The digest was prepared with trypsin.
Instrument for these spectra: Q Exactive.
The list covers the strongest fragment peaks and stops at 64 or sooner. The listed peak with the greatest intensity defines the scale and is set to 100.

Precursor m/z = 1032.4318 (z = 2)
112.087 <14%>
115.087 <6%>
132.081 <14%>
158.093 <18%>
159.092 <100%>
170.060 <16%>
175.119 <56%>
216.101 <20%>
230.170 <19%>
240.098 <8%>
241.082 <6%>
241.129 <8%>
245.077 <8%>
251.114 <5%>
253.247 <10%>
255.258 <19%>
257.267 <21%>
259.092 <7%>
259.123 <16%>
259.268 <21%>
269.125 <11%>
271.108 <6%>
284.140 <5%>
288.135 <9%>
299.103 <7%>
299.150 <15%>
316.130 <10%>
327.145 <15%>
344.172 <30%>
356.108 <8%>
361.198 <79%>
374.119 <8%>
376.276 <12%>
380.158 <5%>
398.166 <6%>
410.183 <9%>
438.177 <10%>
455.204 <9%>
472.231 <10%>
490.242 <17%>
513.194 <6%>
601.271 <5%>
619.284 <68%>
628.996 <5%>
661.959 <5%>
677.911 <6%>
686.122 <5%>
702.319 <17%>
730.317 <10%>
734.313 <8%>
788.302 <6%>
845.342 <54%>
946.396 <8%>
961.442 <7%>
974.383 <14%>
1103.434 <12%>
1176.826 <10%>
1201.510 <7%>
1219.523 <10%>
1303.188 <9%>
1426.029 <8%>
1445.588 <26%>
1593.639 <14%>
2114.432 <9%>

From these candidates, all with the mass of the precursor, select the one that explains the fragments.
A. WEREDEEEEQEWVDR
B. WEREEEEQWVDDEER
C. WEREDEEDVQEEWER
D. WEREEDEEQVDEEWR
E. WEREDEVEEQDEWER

D, sequence WEREEDEEQVDEEWR. b and y ions matched to peaks: 9 for A, 5 for B, 10 for C, 15 for D and 10 for E.

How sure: high, 99%
Ions assigned:
- y1 +R, 175.119
- y2 +W, 361.198
- y3 +E, 490.242
- y4 +E, 619.284
- y5 +D, 734.313
- y7 +QV, 961.442
- y9 +EE, 1219.523
- b2 +WE, 316.130
- b3 +R, 472.231
- b4 +E, 601.271
- b5 +E, 730.317
- b6 +D, 845.342
- b7 +E, 974.383
- b8 +E, 1103.434
- b11 +QVD, 1445.588
- y1-NH3, 158.093
- y2-NH3, 344.172
- y9-H2O, 1201.510
- y12-NH3(2+), 788.302
- b3-NH3, 455.204
- a2, 288.135
- a5, 702.319
- a7, 946.396
- EE-H2O internal, 241.082
- ED internal, 245.077
- EE internal, 259.092
- EED-H2O internal, 356.108
- EED internal, 374.119
- imm. R-NH3, 112.087
- imm. W, 159.092